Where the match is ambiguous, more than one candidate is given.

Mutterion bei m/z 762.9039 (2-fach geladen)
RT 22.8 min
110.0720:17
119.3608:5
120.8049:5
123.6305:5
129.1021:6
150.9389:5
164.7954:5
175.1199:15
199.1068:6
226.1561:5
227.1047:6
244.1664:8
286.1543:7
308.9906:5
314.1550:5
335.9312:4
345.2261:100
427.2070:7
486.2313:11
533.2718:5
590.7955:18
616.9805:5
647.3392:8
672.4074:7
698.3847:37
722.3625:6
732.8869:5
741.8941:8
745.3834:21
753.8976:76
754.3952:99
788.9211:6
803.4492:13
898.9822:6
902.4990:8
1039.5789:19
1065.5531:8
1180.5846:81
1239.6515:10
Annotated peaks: Imm-H at 110.07; y1 at 175.12; b2 at 286.15; y3 at 345.23; b7²⁺ at 427.21; b4 at 486.23; b10²⁺ at 590.80; b11²⁺ at 647.34; y6 at 672.41; y12²⁺ at 698.38; b6 at 722.36; parent-H2O²⁺ at 753.90; parent-NH3²⁺ at 754.40; y7 at 803.45; y9 at 1039.58; b9 at 1065.55; b10 at 1180.58; y11 at 1239.65
Peptide candidates:
1) ERAEHVMLVDLGR | very strong
Modifications: none | Monoisotopic mass: 1523.7878 Da | Backbone bonds with an ion: 9 of 12

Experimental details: Material from Desulfofundulus sp. TPOSR was analysed. Cell pellets sonicated in Tris-HCl, reduced (DTT), denatured (urea), alkylated (acrylamide), protein aggregation capture on magnetic beads, trypsin digestion, C8 cleanup; nanoLC C18 50 min gradient, Orbitrap Exploris 480 MS/MS, label-free quantification. Sample conditions: strain: TPOSR (DSM 110707); genome: GCF_011393055.1; material: cells; treatment: lactate (20 mM) as electron donor; time: mid-exponential phase. Digested with trypsin. Precursors were fragmented using HCD; instrument: Orbitrap Exploris 480.